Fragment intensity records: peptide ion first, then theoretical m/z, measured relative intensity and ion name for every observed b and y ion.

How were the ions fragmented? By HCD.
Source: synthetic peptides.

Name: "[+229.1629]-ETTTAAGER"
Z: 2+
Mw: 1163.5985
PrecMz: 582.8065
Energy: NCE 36
ions:
  175.119: 100  # y1
  359.213: 44  # b1
  432.220: 8  # y4
  460.260: 15  # b2
  503.257: 10  # y5
  561.308: 53  # b3
  662.356: 31  # b4
  705.353: 21  # y7
  733.393: 46  # b5
  804.430: 41  # b6
  806.400: 42  # y8
  861.452: 42  # b7
  990.494: 34  # b8

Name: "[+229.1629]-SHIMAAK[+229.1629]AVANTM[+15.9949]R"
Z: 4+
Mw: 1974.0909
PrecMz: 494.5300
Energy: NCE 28
ions:
  175.119: 3  # y1
  227.634: 13  # b2 2+
  284.176: 44  # b3 2+
  317.202: 3  # b1
  349.696: 25  # b4 2+
  385.215: 18  # b5 2+
  399.911: 39  # b7 3+
  420.734: 5  # b6 2+
  423.202: 1  # y3
  423.590: 49  # b8 3+
  454.261: 100  # b2
  456.613: 9  # b9 3+
  470.258: 1  # y11 3+
  480.292: 5  # b10 3+
  507.953: 1  # y12 3+
  518.306: 1  # b11 3+
  537.245: 5  # y4
  567.345: 19  # b3
  568.326: 14  # y8 2+
  599.363: 2  # b7 2+
  603.845: 17  # y9 2+
  608.282: 17  # y5
  634.881: 2  # b8 2+
  639.364: 50  # y10 2+
  684.415: 1  # b9 2+
  698.386: 1  # b4
  704.884: 39  # y11 2+
  707.350: 4  # y6
  761.426: 2  # y12 2+
  778.388: 5  # y7

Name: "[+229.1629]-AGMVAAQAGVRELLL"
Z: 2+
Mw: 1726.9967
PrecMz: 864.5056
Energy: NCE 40
ions:
  132.102: 3  # y1
  245.186: 8  # y2
  301.207: 59  # b1
  358.229: 73  # b2
  489.269: 100  # b3
  588.338: 71  # b4
  621.353: 10  # b11 2+
  643.414: 9  # y5
  659.375: 88  # b5
  685.874: 6  # b12 2+
  730.412: 48  # b6
  799.504: 11  # y7
  858.471: 37  # b7
  870.541: 12  # y8
  929.508: 16  # b8
  986.529: 26  # b9
  998.599: 7  # y9
  1069.636: 14  # y10
  1085.598: 6  # b10
  1140.674: 21  # y11
  1239.742: 8  # y12
  1370.782: 4  # y13
  1427.804: 13  # y14

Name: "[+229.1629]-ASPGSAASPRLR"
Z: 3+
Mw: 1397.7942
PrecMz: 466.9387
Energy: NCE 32
ions:
  175.119: 80  # y1
  271.182: 20  # y4 2+
  388.239: 60  # b2
  506.288: 100  # y10 2+
  542.314: 80  # b4
  549.804: 80  # y11 2+
  556.307: 60  # b10 2+
  612.849: 40  # b11 2+
  628.389: 20  # y5
  629.346: 100  # b5
  699.426: 20  # y6
  700.383: 80  # b6
  771.420: 20  # b7

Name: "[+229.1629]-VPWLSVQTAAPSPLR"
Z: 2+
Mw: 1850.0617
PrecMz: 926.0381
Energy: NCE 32
ions:
  175.119: 4  # y1
  329.239: 100  # b1
  385.256: 2  # y3
  426.291: 2  # b2
  569.341: 8  # y5
  612.371: 4  # b3
  640.378: 4  # y6
  711.415: 4  # y7
  725.455: 6  # b4
  761.922: 9  # y14 2+
  812.462: 8  # y8
  911.555: 4  # b6
  940.521: 8  # y9
  1039.589: 6  # y10
  1126.621: 15  # y11
  1211.699: 2  # b9
  1239.706: 8  # y12
  1282.736: 4  # b10
  1425.785: 4  # y13
  1522.838: 77  # y14

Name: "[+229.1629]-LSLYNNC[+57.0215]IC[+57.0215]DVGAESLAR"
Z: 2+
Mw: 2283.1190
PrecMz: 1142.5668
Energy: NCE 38
ions:
  175.119: 37  # y1
  246.156: 6  # y2
  343.254: 55  # b1
  359.240: 5  # y3
  430.286: 77  # b2
  446.272: 38  # y4
  543.370: 50  # b3
  575.315: 8  # y5
  646.352: 5  # y6
  703.373: 24  # y7
  706.434: 29  # b4
  802.442: 100  # y8
  820.477: 19  # b5
  917.469: 12  # y9
  934.520: 16  # b6
  1077.499: 20  # y10
  1094.550: 15  # b7
  1190.583: 10  # y11
  1207.634: 8  # b8
  1350.614: 9  # y12
  1464.657: 8  # y13
  1482.692: 8  # b10
  1578.700: 9  # y14
  1741.763: 5  # y15

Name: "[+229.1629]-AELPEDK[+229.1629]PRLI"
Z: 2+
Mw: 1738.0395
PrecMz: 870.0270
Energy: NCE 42
ions:
  301.207: 38  # b1
  401.287: 1  # y3
  428.303: 9  # y5 2+
  430.250: 100  # b2
  498.340: 20  # y4
  543.334: 26  # b3
  598.864: 3  # y8 2+
  621.361: 2  # b7 2+
  640.387: 2  # b4
  655.406: 1  # y9 2+
  747.938: 1  # b9 2+
  769.429: 5  # b5
  804.480: 1  # b10 2+
  855.598: 58  # y5
  884.456: 16  # b6
  970.625: 8  # y6
  1099.667: 1  # y7
  1196.720: 21  # y8
  1309.804: 8  # y9
  1438.847: 4  # y10

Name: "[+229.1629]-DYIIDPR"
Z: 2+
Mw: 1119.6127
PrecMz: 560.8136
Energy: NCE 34
ions:
  175.119: 10  # y1
  272.172: 100  # y2
  345.197: 6  # b1
  508.260: 8  # b2
  621.345: 9  # b3
  734.429: 5  # b4
  849.456: 60  # b5

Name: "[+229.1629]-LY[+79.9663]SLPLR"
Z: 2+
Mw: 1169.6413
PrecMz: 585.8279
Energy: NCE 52
ions:
  175.119: 100  # y1
  288.203: 5  # y2
  343.254: 49  # b1
  385.256: 24  # y3
  498.340: 5  # y4
  585.372: 5  # y5
  586.284: 29  # b2
  673.316: 29  # b3
  786.400: 6  # b4
  828.402: 2  # y6